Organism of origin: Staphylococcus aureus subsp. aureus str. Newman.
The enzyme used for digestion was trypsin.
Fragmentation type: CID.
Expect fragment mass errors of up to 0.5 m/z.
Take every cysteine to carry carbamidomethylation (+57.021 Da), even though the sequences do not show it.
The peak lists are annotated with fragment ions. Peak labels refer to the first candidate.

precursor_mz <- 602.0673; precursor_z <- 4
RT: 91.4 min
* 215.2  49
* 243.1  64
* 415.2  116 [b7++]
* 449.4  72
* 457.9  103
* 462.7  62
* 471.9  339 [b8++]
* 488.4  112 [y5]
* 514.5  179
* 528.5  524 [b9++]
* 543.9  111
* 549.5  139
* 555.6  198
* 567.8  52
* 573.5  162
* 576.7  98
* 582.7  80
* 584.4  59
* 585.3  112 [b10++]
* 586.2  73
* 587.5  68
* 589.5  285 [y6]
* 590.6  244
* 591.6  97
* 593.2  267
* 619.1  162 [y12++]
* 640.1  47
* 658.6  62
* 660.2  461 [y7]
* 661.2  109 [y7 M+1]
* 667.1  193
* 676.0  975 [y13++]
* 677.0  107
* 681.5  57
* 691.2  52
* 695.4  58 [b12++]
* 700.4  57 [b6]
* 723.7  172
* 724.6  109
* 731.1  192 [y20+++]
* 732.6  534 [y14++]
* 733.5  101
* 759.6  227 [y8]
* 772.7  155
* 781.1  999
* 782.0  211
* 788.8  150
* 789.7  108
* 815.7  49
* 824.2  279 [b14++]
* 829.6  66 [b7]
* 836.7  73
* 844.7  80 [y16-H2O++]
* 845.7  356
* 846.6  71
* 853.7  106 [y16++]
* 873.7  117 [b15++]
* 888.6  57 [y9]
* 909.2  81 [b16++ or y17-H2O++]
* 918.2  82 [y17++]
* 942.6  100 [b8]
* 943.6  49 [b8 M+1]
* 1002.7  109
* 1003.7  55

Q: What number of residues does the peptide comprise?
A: The peptide has 22 residues.

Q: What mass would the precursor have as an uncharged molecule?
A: Mass (neutral) 2404.240 Da, computed as (m/z − 1.00728) × 4.

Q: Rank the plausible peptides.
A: SKHFAEELLNGYKEVATNAGVK - 0.99

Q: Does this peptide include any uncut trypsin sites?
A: Yes, 2: after K2 and K13.